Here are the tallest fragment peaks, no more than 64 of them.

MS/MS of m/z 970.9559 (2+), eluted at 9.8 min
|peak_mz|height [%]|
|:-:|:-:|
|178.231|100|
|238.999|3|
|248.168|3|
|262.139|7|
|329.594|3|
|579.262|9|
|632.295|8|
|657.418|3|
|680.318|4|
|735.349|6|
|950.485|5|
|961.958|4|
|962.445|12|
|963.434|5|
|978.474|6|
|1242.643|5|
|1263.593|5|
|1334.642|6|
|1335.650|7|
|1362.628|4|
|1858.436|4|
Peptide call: ERHQEAQVNNGVSTEDK
How sure: probable, 90%
Mods: none
Elemental formula: C77H125N27O32
Calculated monoisotopic mass: 1939.8984 Da
Error: -0.6 ppm
Bonds covered: 6 of 16
Measured neutral mass: 1939.897 Da
What each peak is: 262.139 y(2), 579.262 y(5), 632.295 b(11)++, 680.318 b(5), 735.349 y(7), 950.485 a(8), 961.958 prec-H2O++, 962.445 prec-NH3++, 963.434 y(9), 978.474 b(8), 1263.593 b(11), 1362.628 b(12)

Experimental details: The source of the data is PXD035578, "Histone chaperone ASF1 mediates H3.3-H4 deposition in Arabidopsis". Organism(s): Arabidopsis thaliana. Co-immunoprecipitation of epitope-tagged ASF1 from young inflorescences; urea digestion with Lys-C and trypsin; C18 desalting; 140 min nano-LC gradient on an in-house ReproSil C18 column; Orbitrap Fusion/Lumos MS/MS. Recorded for this sample: strain: Col-0; method: IP-MS, 140 min gradient, Orbitrap. Protein digestion was performed with trypsin. Dissociation method: HCD.